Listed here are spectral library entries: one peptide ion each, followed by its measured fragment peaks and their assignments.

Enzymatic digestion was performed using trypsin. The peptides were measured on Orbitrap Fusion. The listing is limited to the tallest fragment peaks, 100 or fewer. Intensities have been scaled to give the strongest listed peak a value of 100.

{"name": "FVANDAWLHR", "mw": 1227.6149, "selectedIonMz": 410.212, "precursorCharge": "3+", "mz_array": [112.087, 120.081, 129.102, 130.065, 130.086, 136.075, 141.065, 143.117, 147.112, 149.123, 149.132, 158.092, 159.076, 159.091, 169.060, 171.113, 173.128, 175.102, 175.119, 185.165, 186.087, 187.087, 197.128, 199.181, 201.123, 202.083, 205.118, 207.113, 213.135, 215.139, 219.149, 230.077, 233.164, 236.102, 243.134, 247.144, 251.150, 252.145, 258.123, 283.102, 284.087, 294.167, 295.150, 297.661, 301.114, 302.170, 306.174, 309.118, 312.177, 318.179, 327.129, 329.109, 341.693, 344.157, 355.126, 357.687, 372.151, 373.852, 399.205, 404.201, 408.236, 425.261, 439.201, 444.292, 446.278, 447.219, 447.715, 456.228, 461.711, 470.164, 482.741, 483.235, 487.195, 491.745, 513.209, 530.233, 532.768, 541.200, 541.281, 547.250, 558.233, 559.318, 583.331, 594.317, 611.339, 619.342, 653.417, 665.349, 682.376, 780.385, 797.402, 807.397, 826.393, 894.417, 911.443, 922.414, 982.481, 983.470], "intensity_array": [1, 100, 6, 2, 2, 4, 5, 5, 2, 3, 3, 3, 1, 17, 6, 3, 11, 1, 26, 1, 12, 2, 3, 1, 3, 1, 2, 1, 1, 1, 60, 8, 5, 5, 1, 10, 2, 2, 2, 2, 4, 1, 4, 2, 24, 13, 3, 2, 26, 1, 6, 2, 5, 2, 7, 5, 6, 1, 4, 1, 1, 40, 3, 4, 1, 1, 3, 8, 5, 1, 2, 7, 1, 13, 2, 2, 1, 1, 3, 2, 2, 7, 4, 2, 40, 2, 1, 1, 26, 2, 23, 2, 2, 2, 9, 4, 3, 1], "label": ["R-NH3 immonium", "F immonium", "", "", "", "", "", "internal-VA-CO", "", "", "", "y1-NH3", "", "W immonium", "", "internal-VA", "", "", "y1", "", "internal-AN", "", "", "", "", "internal-ND-CO", "", "", "y3²⁺", "", "a2", "internal-ND", "", "", "", "b2", "internal-LH", "", "internal-AW", "", "", "y2-H2O", "y2-NH3", "y4-NH3²⁺", "internal-AND", "", "y4²⁺", "", "y2", "b3", "", "", "y5²⁺", "", "", "", "internal-ANDA", "", "y6²⁺", "", "y3-NH3", "y3", "", "", "", "y7-H2O²⁺", "y7-NH3²⁺", "y7²⁺", "", "", "y8-H2O²⁺", "y8-NH3²⁺", "internal-NDAW", "y8²⁺", "", "", "y9-NH3²⁺", "", "y9²⁺", "b5", "", "", "", "y4-NH3", "y4", "", "", "y5-NH3", "y5", "y6-NH3", "y6", "", "", "y7-NH3", "y7", "", "y8", ""]}
Assignment confidence: confident

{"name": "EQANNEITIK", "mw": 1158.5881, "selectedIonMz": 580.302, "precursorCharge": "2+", "mz_array": [110.071, 110.078, 115.568, 120.080, 129.066, 129.094, 129.102, 130.086, 136.075, 147.112, 155.081, 157.133, 173.091, 173.414, 173.424, 173.530, 175.118, 176.237, 185.164, 191.117, 203.065, 207.303, 209.140, 215.138, 234.144, 237.133, 240.098, 249.160, 252.111, 258.110, 258.144, 275.172, 306.151, 311.135, 318.887, 334.107, 361.245, 462.709, 474.328, 482.262, 483.676, 483.791, 483.881, 483.955, 518.779, 522.261, 527.259, 527.787, 544.299, 544.591, 545.247, 562.290, 563.282, 571.782, 603.370, 609.270, 630.307, 668.269, 684.327, 688.819, 706.355, 714.869, 717.412, 730.349, 779.379, 784.416, 814.409, 831.457, 885.468, 902.494, 904.467, 922.473, 942.419, 973.207, 1021.532], "intensity_array": [28, 5, 6, 25, 19, 9, 100, 39, 50, 68, 11, 31, 8, 20, 99, 8, 18, 8, 16, 24, 9, 8, 16, 13, 13, 11, 55, 11, 12, 19, 19, 15, 15, 22, 8, 13, 50, 15, 22, 14, 10, 11, 18, 15, 14, 13, 14, 97, 10, 27, 15, 13, 26, 10, 22, 12, 13, 18, 10, 14, 14, 24, 19, 14, 10, 12, 15, 32, 13, 44, 12, 19, 18, 10, 11], "label": ["", "", "", "", "", "", "y1-H2O", "y1-NH3", "", "y1", "", "", "", "", "", "", "", "", "", "", "", "", "", "", "", "", "b2-H2O", "", "", "b2", "", "", "", "b3-H2O", "", "", "y3", "", "y4", "", "", "", "", "", "", "", "", "", "", "", "", "", "", "", "y5", "", "", "b6-H2O", "", "", "", "", "y6", "", "", "", "", "y7", "y8-NH3", "y8", "", "", "", "", ""]}
Assignment confidence: confident

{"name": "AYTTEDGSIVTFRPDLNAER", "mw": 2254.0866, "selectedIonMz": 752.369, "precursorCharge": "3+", "mz_array": [157.095, 157.132, 173.429, 175.104, 175.118, 185.091, 199.107, 201.122, 203.102, 207.112, 235.107, 265.117, 270.144, 299.136, 314.134, 318.145, 336.154, 375.640, 383.228, 391.193, 401.178, 418.214, 419.193, 462.197, 489.754, 507.773, 508.275, 530.228, 559.296, 602.325, 609.812, 616.285, 634.657, 653.660, 656.325, 659.348, 660.005, 662.329, 668.332, 675.315, 681.336, 688.769, 698.845, 701.341, 707.809, 708.330, 715.890, 716.390, 717.332, 722.683, 723.020, 734.361, 740.365, 742.837, 746.027, 746.365, 759.407, 762.297, 777.862, 779.407, 786.856, 787.917, 814.407, 821.366, 824.401, 830.372, 833.421, 836.420, 843.842, 844.333, 845.430, 886.914, 888.400, 890.957, 899.445, 900.948, 909.440, 909.953, 914.948, 938.445, 939.453, 951.476, 956.470, 960.476, 988.983, 992.986, 1001.990, 1011.001, 1015.555, 1015.981, 1016.512, 1017.002, 1055.527, 1075.443, 1201.596, 1204.477, 1300.643, 1318.618, 1376.550, 1377.529], "intensity_array": [3, 4, 37, 3, 6, 10, 17, 4, 7, 48, 22, 2, 36, 6, 4, 4, 10, 2, 8, 2, 4, 3, 8, 4, 2, 3, 3, 3, 3, 17, 9, 10, 2, 8, 3, 16, 5, 14, 8, 3, 8, 4, 4, 5, 4, 4, 11, 13, 6, 4, 10, 6, 10, 6, 4, 15, 11, 5, 3, 3, 10, 59, 6, 10, 4, 28, 3, 6, 4, 3, 90, 8, 4, 3, 3, 10, 3, 75, 3, 4, 4, 7, 12, 77, 4, 8, 7, 100, 3, 5, 6, 3, 5, 4, 3, 3, 3, 3, 4, 3], "label": ["", "", "", "", "y1", "internal-TT-H2O", "", "internal-SI", "internal-TT", "a2", "b2", "internal-YT", "", "", "", "b3-H2O", "b3", "", "", "", "", "", "b4-H2O", "", "", "", "", "", "y9²⁺", "y5", "y10²⁺", "", "", "", "", "y11²⁺", "", "", "", "", "", "", "", "", "", "", "y12²⁺", "y12²⁺ isotope", "", "", "", "", "", "", "", "p-H2O³⁺", "y13²⁺", "", "", "y14-NH3²⁺", "", "y14²⁺", "y7", "", "", "", "", "y15-H2O²⁺", "", "", "y15²⁺", "", "", "", "", "y16-H2O²⁺", "", "y16²⁺", "", "", "", "y17-H2O²⁺", "", "y17²⁺", "", "", "y18-H2O²⁺", "y18²⁺", "", "", "", "", "", "", "y10-NH3", "", "", "", "", ""]}
Assignment confidence: confident